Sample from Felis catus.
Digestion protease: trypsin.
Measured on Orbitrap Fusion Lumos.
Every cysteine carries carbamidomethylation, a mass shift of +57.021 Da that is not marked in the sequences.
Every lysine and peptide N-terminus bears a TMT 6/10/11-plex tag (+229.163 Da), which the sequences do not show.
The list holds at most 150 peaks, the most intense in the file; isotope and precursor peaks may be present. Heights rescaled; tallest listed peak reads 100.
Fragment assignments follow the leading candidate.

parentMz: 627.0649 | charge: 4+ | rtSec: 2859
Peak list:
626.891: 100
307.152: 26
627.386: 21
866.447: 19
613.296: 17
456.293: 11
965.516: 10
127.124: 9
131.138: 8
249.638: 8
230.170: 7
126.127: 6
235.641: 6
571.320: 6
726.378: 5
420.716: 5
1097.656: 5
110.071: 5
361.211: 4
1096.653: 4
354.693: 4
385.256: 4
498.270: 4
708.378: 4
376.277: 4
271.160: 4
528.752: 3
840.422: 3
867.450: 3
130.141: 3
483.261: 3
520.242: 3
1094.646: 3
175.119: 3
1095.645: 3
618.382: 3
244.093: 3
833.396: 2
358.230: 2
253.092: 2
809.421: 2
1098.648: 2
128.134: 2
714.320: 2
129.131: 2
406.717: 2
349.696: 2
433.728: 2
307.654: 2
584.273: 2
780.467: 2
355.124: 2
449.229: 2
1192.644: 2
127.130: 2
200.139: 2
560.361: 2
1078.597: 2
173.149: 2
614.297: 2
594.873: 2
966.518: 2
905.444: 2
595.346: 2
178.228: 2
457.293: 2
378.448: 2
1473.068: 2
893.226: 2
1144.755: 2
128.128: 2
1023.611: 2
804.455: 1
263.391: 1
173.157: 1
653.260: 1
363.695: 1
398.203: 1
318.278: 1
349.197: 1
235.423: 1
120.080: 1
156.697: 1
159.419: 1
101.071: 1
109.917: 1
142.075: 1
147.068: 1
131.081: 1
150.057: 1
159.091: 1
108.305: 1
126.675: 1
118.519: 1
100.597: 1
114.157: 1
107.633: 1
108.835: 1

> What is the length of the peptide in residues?
It contains 20 residues.

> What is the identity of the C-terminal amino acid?
R, arginine.

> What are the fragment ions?
ion	m/z
imm(Q)	101.071
imm(H)	110.071
reporter	126.127
reporter	127.124
reporter	127.130
reporter	128.128
reporter	128.134
reporter	129.131
reporter	130.141
reporter	131.138
y1	175.119
whole tag	230.170
int DQ	244.093
b2++	249.638
int HD	253.092
b3++	307.152
b3++ iso1	307.654
y6++	354.693
b1	361.211
b4++	363.695
y3	385.256
b5++	420.716
y8++	433.728
y4	456.293
y4 iso1	457.293
y9++	483.261
b2	498.270
b7-NH3++	520.242
b7++	528.752
y5	571.320
b8-NH3++	584.273
b3	613.296
b3 iso1	614.297
y6	708.378
b10++	714.320
b4	726.378
y7	809.421
b5	840.422
y8	866.447
y8 iso1	867.450
y9	965.516
y9 iso1	966.518
y10	1078.597
y11	1192.644

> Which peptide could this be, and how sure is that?
MHDLNTDQENLVGTHDAPIR (confidence 0.99)

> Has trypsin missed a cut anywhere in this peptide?
No, none.

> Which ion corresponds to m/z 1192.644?
The identity of the m/z 1192.644 peak is y11: the last 11 residues (NLVGTHDAPIR), charge 1+.

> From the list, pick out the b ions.
b1, b2, b3, b4, b5, b7 and b10.